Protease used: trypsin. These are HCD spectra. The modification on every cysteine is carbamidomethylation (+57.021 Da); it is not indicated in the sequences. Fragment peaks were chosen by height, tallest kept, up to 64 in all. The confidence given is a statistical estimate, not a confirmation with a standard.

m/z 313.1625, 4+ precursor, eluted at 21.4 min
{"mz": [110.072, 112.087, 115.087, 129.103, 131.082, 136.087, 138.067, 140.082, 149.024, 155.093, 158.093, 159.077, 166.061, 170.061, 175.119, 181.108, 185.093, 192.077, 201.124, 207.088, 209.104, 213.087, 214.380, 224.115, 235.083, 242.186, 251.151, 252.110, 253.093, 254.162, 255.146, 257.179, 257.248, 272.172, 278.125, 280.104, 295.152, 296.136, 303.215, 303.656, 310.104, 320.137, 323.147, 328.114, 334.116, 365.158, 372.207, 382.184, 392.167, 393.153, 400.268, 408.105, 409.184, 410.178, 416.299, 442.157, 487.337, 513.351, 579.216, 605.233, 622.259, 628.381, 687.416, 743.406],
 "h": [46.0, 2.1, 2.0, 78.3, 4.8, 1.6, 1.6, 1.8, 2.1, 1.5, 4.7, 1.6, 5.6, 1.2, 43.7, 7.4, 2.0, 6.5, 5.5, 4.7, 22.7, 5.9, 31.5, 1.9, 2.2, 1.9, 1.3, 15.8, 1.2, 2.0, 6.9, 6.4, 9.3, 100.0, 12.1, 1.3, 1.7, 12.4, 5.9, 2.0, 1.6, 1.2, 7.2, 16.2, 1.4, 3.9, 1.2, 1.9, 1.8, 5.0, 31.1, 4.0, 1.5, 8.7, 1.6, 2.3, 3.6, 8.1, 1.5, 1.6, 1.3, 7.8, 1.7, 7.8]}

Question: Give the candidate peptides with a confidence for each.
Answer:
- SAHNPDDIKPR, probability 99%

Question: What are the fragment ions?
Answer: {"110.072": "H immonium", "112.087": "R-NH3 immonium", "131.082": "a(2)", "158.093": "y(1)-NH3", "159.077": "b(2)", "175.119": "y(1)", "181.108": "internal-AH-CO", "185.093": "internal-PD-CO", "209.104": "internal-AH", "213.087": "internal-PD", "224.115": "internal-HN-CO", "242.186": "internal-IK", "252.110": "internal-HN", "254.162": "y(2)-H2O", "255.146": "y(2)-NH3", "257.179": "y(4)++", "272.172": "y(2)", "278.125": "b(3)-H2O", "296.136": "b(3)", "323.147": "internal-AHN", "328.114": "internal-PDD", "372.207": "y(6)++", "382.184": "a(4)", "392.167": "b(4)-H2O", "393.153": "b(4)-NH3", "400.268": "y(3)", "410.178": "b(4)", "442.157": "internal-NPDD", "513.351": "y(4)", "605.233": "b(6)-NH3", "622.259": "b(6)", "628.381": "y(5)", "743.406": "y(6)"}